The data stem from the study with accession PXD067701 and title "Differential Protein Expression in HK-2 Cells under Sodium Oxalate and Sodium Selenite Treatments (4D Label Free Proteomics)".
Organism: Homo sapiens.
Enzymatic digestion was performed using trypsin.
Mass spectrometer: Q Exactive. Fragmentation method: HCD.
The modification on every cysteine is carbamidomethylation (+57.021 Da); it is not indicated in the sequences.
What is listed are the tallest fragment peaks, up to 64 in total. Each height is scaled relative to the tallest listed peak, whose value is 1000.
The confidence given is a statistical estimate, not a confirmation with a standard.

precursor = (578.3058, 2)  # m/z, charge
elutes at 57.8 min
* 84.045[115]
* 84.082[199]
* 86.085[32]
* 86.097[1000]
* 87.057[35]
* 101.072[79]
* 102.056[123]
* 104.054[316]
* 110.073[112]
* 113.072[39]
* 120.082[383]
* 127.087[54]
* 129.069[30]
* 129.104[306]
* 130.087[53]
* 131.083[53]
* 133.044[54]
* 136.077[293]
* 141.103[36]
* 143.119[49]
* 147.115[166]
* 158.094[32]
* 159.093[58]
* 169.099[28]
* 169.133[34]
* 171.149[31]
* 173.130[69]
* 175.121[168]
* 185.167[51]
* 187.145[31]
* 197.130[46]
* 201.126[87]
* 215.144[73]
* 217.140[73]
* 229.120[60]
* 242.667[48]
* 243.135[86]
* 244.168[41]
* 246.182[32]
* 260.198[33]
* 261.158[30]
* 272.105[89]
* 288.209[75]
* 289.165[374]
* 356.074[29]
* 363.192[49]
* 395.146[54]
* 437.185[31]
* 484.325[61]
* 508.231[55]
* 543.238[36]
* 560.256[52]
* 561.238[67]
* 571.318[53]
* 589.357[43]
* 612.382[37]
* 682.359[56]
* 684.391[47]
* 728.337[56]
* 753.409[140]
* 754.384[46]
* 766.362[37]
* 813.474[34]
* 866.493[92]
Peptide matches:
1) GTMLACYLVK | 0.75
Observed mass: 1154.597 Da
Fragment assignments:
- immonium K-NH3, 84.082
- immonium L/I, 86.097
- immonium M, 104.054
- y1-H2O, 129.104
- y1-NH3, 130.087
- a2, 131.083
- immonium C(cam), 133.044
- immonium Y, 136.077
- y1, 147.115
- y2, 246.182
- b3-H2O, 272.105
- internal ACY, 395.146
- internal LACY, 508.231
- y5, 682.359
- y6, 753.409
- y7, 866.493